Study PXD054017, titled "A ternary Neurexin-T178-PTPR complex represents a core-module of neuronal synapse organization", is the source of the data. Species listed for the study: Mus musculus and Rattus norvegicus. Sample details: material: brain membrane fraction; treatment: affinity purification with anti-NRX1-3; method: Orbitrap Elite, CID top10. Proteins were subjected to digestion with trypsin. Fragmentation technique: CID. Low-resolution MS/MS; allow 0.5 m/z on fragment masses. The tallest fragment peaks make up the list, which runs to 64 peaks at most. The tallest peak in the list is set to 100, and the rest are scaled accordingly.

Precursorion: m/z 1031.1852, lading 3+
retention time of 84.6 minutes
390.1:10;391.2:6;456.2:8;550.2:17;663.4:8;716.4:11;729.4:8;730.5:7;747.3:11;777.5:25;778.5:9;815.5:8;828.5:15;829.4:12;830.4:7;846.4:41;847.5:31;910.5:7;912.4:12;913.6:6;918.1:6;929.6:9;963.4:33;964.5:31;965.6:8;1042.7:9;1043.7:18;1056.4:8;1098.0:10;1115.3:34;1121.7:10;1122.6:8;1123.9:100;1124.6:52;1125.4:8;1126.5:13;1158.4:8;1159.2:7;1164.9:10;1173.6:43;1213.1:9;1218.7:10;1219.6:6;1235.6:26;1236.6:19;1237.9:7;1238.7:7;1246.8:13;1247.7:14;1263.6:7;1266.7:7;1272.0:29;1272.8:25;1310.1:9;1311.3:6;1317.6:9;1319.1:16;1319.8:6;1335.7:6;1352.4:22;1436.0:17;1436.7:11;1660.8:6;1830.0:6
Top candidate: EVVQGSFVPVPS[Formyl]FWGLVNSAWNLC[Carbamidomethyl]SVGK - speculative
Observed mass: 3090.534 Da
Ions assigned: 390.1 = y(4); 456.2 = b(4); 550.2 = y(5); 663.4 = y(6); 729.4 = b(7)-H2O; 747.3 = b(7); 777.5 = y(7); 778.5 = y(7) iso1; 828.5 = b(8)-H2O; 846.4 = b(8) or y(15)^2; 910.5 = y(16)-H2O^2; 963.4 = y(8); 1121.7 = y(10) or b(11)-H2O; 1123.9 = y(20)^2; 1158.4 = b(21)^2; 1173.6 = y(21)^2; 1235.6 = y(11); 1246.8 = y(22)^2; 1272.0 = b(23)^2; 1310.1 = y(24)-NH3^2 or y(24)-H2O^2; 1317.6 = y(12)-NH3; 1319.1 = y(24)^2